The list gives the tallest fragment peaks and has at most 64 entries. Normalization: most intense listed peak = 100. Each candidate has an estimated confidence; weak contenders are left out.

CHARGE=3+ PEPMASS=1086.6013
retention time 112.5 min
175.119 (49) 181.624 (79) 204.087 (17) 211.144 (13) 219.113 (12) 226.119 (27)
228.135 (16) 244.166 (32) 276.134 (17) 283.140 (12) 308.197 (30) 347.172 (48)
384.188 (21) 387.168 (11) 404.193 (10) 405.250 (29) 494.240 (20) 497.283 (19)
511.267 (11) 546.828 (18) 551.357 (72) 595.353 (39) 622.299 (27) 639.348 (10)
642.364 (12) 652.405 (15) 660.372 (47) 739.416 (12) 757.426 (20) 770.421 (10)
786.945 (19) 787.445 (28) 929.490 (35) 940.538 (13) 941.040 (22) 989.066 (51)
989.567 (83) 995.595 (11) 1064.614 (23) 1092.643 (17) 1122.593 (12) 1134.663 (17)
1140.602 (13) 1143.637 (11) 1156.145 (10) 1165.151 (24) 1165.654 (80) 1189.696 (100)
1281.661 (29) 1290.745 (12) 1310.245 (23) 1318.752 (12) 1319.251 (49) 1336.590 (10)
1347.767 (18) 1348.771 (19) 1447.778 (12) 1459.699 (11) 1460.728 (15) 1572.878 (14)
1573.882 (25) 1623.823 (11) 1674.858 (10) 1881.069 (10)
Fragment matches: 244.166 y2 | 551.357 y5 | 652.405 y6 | 995.595 y9 | 1092.643 y10 | 546.828 y10²⁺ | 1189.696 y11 | 595.353 y11²⁺ | 1290.745 y12 | 1347.767 y13 | 1572.878 y15 | 786.945 y15²⁺ | 940.538 y18²⁺ | 989.066 y19²⁺ | 1165.151 y23²⁺ | 1318.752 y26²⁺ | 219.113 b2 | 347.172 b3 | 494.240 b4 | 622.299 b5 | 929.490 b8 | 1281.661 b12 | 1156.145 y23-H2O²⁺ | 1310.245 y26-NH3²⁺ | 211.144 internal PL | 226.119 internal QP | 276.134 internal FQ | 283.140 internal PQG | 308.197 internal PPL | 384.188 internal PQGT | 404.193 internal QFQ | 405.250 internal PPLP | 639.348 internal PPPVFT | 787.445 y15²⁺ 13C | 941.040 y18²⁺ 13C | 989.567 y19²⁺ 13C | 1348.771 y13 13C | 1573.882 y15 13C
Sequences that fit:
1. AFQFQPPLPPGTPPPLPQGTPPPVFTPPLPK (confidence 0.99)
Chemical formula: C160H237N35O38; Precursor mass error: +4.0 ppm; Intensity explained: 63%; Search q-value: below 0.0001

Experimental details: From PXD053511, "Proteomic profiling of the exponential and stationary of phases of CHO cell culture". The sample was obtained from Cricetulus griseus. The sample: strain: CHO-K1GS (non-antibody producing); material: cell pellet; medium: CD FortiCHO with 4 mM L-glutamine; treatment: cycloheximide before harvest; dose: 100 µg/ml for 5 min; time: 96 h (exponential phase). The protein sample was treated with trypsin for digestion. Recorded with HCD fragmentation (instrument: Orbitrap Eclipse).